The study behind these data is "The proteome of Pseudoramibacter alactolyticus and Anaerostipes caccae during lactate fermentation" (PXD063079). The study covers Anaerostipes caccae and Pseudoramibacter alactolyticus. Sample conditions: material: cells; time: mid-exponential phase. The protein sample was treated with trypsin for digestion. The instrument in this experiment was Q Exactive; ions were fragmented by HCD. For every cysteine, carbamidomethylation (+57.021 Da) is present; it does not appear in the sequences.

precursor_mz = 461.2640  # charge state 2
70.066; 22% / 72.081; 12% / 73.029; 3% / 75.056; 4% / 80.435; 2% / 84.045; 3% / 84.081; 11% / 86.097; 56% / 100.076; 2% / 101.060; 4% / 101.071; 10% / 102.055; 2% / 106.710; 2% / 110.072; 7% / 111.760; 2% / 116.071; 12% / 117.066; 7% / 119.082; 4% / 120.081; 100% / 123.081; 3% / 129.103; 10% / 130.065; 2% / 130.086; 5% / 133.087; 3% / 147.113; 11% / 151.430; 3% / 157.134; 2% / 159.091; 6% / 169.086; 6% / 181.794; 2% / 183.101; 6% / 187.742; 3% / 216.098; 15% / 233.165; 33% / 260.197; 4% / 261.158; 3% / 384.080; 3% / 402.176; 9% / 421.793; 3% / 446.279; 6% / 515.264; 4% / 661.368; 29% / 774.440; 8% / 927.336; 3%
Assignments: {"147.11": "y1+", "260.20": "y2+", "446.28": "y3+", "661.37": "y5+", "774.44": "y6+", "261.16": "b2+", "129.10": "y1-H2O+", "130.09": "y1-NH3+", "233.17": "a2+", "216.10": "int. SQ", "402.18": "int. SQW", "515.26": "int. LSQW", "84.05": "imm(Q-NH3)", "84.08": "imm(K-NH3)", "86.10": "imm(L/I)", "101.07": "imm(Q)", "120.08": "imm(F)", "159.09": "imm(W)"}
Sequence: FLSQWLK
P(correct): 0.99
Elemental formula: C46H68N10O10 | Calculated monoisotopic mass: 920.5120 Da | Share of listed intensity explained: 72% | Bond coverage: 5 of 6